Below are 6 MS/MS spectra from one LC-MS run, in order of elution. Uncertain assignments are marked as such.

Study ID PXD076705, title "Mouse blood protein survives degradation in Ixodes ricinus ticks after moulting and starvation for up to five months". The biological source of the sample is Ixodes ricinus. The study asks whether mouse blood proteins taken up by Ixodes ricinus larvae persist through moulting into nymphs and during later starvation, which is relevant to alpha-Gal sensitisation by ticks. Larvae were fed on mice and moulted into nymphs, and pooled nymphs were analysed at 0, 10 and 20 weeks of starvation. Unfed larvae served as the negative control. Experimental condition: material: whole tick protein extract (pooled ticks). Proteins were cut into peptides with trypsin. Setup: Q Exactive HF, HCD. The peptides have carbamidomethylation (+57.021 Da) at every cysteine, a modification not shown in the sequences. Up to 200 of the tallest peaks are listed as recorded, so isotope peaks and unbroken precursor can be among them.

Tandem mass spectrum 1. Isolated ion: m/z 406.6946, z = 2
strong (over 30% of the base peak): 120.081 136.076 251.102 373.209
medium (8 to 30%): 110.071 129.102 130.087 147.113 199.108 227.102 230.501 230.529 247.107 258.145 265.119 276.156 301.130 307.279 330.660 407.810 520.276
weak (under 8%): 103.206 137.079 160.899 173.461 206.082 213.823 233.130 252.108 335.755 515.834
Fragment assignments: none
Proposed peptide: none found

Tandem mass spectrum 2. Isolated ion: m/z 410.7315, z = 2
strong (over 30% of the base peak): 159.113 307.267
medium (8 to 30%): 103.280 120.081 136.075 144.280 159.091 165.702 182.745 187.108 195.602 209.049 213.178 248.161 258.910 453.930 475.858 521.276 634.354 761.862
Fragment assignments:
| m/z | ion |
|---|---|
| 159.091 | Imm-W |
| 159.113 | a2 |
| 187.108 | b2 |
| 248.161 | y2 |
| 521.276 | y4 |
| 634.354 | y5 |
Proposed peptide: SVLSWTK
Confidence: 0.60

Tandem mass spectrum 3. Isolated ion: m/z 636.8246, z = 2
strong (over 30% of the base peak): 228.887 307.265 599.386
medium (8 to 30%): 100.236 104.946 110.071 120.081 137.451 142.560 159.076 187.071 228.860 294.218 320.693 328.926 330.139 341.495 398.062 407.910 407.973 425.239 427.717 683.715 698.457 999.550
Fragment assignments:
| m/z | ion |
|---|---|
| 159.076 | a2 |
| 187.071 | b2 |
| 425.239 | int(DVPI) |
| 599.386 | y5 |
| 698.457 | y6 |
| 999.550 | y9 |
Proposed peptide: DASGEDVPITLR
Confidence: 0.90
Modified residues: none
Formula: C53H89N15O21
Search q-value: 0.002
Protein match: Putative muscle m-line assembly protein unc-89 (A0A131XTW8)
Taxon: Ixodes ricinus

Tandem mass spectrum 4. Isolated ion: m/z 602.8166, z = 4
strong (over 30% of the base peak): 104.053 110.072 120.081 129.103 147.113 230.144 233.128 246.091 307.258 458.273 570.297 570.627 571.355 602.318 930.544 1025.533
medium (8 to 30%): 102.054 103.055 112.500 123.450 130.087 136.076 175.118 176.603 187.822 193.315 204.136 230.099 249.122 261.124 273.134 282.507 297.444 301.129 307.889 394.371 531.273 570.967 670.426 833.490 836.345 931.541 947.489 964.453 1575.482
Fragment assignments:
| m/z | ion |
|---|---|
| 104.053 | Imm-M |
| 136.076 | Imm-Y |
| 175.118 | y1 |
| 246.091 | b2 |
| 458.273 | y4 |
| 571.355 | y5 |
| 670.426 | y6 |
| 833.490 | y7 |
| 930.544 | y8 |
| 931.541 | y8 isotope |
| 947.489 | y17^2+ |
| 1025.533 | y19^2+ |
Proposed peptide: MNLGVGAYRDDTGKPYVLPSVR
Confidence: 0.90
Modified residues: none
Formula: C106H170N30O32S
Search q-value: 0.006

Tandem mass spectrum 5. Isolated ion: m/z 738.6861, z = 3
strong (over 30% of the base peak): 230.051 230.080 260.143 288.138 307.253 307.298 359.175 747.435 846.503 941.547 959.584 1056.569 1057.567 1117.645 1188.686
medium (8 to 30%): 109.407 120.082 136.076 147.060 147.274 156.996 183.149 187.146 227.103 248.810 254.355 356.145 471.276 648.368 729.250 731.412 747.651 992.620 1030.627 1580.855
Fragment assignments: none
Proposed peptide: no confident match

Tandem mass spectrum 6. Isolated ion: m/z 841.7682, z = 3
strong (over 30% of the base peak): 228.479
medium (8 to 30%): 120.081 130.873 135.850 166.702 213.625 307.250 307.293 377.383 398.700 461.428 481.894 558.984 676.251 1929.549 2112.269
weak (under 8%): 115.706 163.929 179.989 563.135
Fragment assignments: none
Proposed peptide: unassigned